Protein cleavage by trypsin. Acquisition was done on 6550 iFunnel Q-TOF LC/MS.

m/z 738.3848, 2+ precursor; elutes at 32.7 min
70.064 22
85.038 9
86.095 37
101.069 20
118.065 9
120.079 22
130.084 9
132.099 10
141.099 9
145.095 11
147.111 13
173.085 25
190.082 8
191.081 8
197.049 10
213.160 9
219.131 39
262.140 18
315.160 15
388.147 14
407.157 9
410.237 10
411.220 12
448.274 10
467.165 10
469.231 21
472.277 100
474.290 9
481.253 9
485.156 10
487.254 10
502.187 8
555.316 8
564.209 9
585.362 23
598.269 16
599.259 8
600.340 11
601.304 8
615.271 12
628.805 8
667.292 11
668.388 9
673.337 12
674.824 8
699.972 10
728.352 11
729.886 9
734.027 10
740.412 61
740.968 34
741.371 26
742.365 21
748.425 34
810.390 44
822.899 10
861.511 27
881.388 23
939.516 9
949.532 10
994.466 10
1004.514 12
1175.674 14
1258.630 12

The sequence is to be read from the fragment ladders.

The precursor is at m/z 738.3848, its charge is 2+, and its neutral mass is 1474.755 Da.

y ions read from the C-terminal end; the starting point is water plus a proton (19.018):
y1 147.111: +128.093 = K
y2 262.140: +115.029 = D
y4 472.277: +210.137 = a mass that would fit L/I + P
y5 585.362: +113.085 = L/I
y6 748.425: +163.063 = Y
y7 861.511: +113.086 = L/I
y(n) 1175.674: +314.163 = a mass that would fit K + W
Delta (MH+ - last y): 300.09 = a gap of unknown composition

Beginning at a proton (1.007), read the b ions from the N-terminus:
b(n) 388.147: +387.140 = a gap of unknown composition
b(n) 502.187: +114.040 = N
b(n) 615.271: +113.084 = L/I
b(n) 728.352: +113.081 = L/I
b(n) 1004.514: +276.162 = a mass that would fit L/I + Y

The complement of y 1175.674 lies 87.05 from b 388.147: S

Partial sequence: (300.09 Da)SNLLYL(210.137 Da)DK. Leu and Ile weigh the same, so both are written L.

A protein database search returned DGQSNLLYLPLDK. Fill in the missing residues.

300.09: DGQ, 300.107 by calculation
210.137: PL, 210.137 by calculation
The peptide's calculated mass is 1474.767 Da.

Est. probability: 0.99
Peak annotations: 147.11: y1+, 262.14: y2+, 472.28: y4+, 585.36: y5+, 748.43: y6+, 861.51: y7+, 1175.67: y10+, 388.15: b4+, 502.19: b5+, 615.27: b6+, 728.35: b7+, 1004.51: b9+, 130.08: y1-NH3+, 485.16: b5-NH3+, 729.89: p-NH3++, 70.06: immonium P, 86.10: immonium L/I